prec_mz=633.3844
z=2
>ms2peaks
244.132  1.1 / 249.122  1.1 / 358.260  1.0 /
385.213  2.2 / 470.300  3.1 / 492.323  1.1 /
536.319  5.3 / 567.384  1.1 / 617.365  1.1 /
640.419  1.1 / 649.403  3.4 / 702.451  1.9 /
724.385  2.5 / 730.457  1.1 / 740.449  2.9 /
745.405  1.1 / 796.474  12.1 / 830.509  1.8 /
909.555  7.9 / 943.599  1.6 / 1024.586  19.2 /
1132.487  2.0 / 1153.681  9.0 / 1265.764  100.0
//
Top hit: LKDIFLFITR
Conf.: 99%
Explained intensity: 84%; Species: Mus musculus; Order taken from the database: L1-K2, F7-R10
Fragment annotation: 470.300 (b4) | 536.319 (y4) | 617.365 (b5) | 649.403 (y5) | 702.451 (a6) | 730.457 (b6) | 796.474 (y6) | 909.555 (y7) | 1024.586 (y8) | 1265.764 (precursor)

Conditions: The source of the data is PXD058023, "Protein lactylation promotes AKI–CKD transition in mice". Organism of origin: Mus musculus. Conditions of this sample: material: kidney. Cleaved with trypsin. Instrument = timsTOF Pro. Multiply charged fragments may be listed at their singly charged m/z, since the data were charge-deconvoluted.